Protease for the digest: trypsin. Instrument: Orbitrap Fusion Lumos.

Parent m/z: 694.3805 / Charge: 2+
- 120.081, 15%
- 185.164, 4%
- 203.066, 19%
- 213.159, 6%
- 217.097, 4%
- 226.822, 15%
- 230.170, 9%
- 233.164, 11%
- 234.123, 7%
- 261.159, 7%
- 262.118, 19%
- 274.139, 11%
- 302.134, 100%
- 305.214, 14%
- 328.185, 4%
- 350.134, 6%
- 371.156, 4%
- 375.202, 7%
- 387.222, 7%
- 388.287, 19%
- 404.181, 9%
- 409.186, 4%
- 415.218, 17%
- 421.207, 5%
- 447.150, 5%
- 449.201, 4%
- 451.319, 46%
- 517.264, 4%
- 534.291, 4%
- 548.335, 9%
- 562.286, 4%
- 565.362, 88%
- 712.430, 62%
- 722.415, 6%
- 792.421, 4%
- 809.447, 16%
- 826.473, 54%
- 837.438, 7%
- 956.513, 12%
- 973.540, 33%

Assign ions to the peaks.
451.319 -> y1 +K[TMTpro], 565.362 -> y2 +N, 712.430 -> y3 +F, 826.473 -> y4 +N, 973.540 -> y5 +F, 203.066 -> b2 +SD, 302.134 -> b3 +V, 415.218 -> b4 +L, 562.286 -> b5 +F, 548.335 -> y2-NH3, 809.447 -> y4-NH3, 956.513 -> y5-NH3, 274.139 -> a3, 387.222 -> a4, 534.291 -> a5, 185.164 -> int(VL-CO), 213.159 -> int(VL), 233.164 -> int(LF-CO), 234.123 -> int(FN-CO), 261.159 -> int(LF), 262.118 -> int(FN), 328.185 -> int(DVL), 375.202 -> int(LFN), 409.186 -> int(FNF), 120.081 -> imm. F, 305.214 -> cleaved tag

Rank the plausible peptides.
SDVLFNFNK[TMTpro] (confidence 0.99)

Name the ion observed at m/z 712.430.
m/z 712.430 is identified as y3, representing the last 3 residues (FNK), charge 1+.

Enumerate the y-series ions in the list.
y1, y2, y3, y4 and y5.

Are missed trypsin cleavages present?
None were missed.

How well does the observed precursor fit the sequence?
The calculated m/z comes out at 694.3807, for an error of -0.3 ppm.